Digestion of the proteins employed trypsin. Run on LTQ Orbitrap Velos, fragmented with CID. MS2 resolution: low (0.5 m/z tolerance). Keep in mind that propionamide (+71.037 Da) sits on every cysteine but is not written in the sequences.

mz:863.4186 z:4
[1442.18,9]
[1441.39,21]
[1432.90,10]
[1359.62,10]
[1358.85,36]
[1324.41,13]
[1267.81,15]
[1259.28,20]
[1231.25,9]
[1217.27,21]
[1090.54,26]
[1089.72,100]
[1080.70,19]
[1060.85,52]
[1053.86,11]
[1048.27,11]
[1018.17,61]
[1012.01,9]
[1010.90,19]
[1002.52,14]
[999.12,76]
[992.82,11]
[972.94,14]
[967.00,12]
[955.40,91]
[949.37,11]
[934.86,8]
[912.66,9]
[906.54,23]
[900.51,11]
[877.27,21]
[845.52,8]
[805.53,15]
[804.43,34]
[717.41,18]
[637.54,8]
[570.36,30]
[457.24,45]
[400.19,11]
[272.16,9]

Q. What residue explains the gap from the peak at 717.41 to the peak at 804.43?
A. They sit 87.02 apart, and that matches serine (S) (residue mass 87.03).

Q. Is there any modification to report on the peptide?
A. No modification to report.

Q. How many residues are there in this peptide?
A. Length: 30 residues.

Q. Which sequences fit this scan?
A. EYEIDTDPSSFFLYSHVFPSATLSFLGQPR [confident]

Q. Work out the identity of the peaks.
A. 272.16 is y2+, 400.19 is y3+, 457.24 is y4+, 570.36 is y5+, 637.54 is y12++, 717.41 is y6+, 804.43 is y7+, 805.53 is y7+ isotope, 900.51 is y8-NH3+, 934.86 is y25+++, 972.94 is y26+++, 1010.90 is y18++ or y27+++, 1053.86 is y28+++, 1080.70 is b18-H2O++, 1089.72 is b18++ or y10+, 1217.27 is b21++, 1267.81 is b22++, 1324.41 is b23++, 1358.85 is b24-H2O++, 1441.39 is b25++

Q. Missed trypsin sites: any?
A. It has none.

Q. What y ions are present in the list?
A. y2, y3, y4, y5, y6, y7, y12, y25, y26 and y28.